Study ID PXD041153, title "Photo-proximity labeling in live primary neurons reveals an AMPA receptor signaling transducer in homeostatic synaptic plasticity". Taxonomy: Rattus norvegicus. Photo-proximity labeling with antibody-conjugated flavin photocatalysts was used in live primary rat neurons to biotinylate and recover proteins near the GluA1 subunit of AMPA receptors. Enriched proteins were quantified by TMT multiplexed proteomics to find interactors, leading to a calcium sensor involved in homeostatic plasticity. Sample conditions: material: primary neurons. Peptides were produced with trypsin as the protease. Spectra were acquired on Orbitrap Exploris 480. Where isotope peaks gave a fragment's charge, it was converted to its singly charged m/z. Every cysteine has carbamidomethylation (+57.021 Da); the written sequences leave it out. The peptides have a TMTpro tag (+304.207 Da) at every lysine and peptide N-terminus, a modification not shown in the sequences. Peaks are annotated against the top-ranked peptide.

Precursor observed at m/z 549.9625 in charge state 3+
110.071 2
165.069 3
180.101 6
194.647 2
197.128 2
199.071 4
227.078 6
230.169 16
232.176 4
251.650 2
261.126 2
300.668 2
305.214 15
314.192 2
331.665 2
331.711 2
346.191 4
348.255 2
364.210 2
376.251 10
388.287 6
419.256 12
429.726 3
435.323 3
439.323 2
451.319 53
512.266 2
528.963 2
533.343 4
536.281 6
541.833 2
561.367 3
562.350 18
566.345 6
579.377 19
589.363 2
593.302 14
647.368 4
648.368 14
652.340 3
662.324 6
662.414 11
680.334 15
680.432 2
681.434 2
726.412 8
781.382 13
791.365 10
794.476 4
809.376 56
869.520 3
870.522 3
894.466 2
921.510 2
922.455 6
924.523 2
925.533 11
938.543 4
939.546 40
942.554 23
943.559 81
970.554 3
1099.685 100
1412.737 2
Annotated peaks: {"tag ion": 305.214, "a1": 348.255, "b1": 376.251, "y1": 451.319, "b2": 536.281, "y2-H2O": 561.367, "y2-NH3": 562.350, "y2": 579.377, "b3": 593.302, "a4": 652.340, "b4-H2O": 662.324, "y3-CH4SO": 662.414, "b4": 680.334, "y3": 726.412, "a5": 781.382, "b5-H2O": 791.365, "b5": 809.376, "a6": 894.466, "b6": 922.455}
Best hit: ACGSEIM(+15.99)QK
Est. probability: 0.99
Next best: none close
Modifications: oxidation on M7
Molecular formula: C56[13C]14H120N14[15N]4O22S2
Theoretical neutral mass: 1646.8617 Da
Intensity explained: 40%
Protein match: Desmoplakin (Dsp, F1LMV6)
Organism: Rattus norvegicus
Residues the ladder does not order: none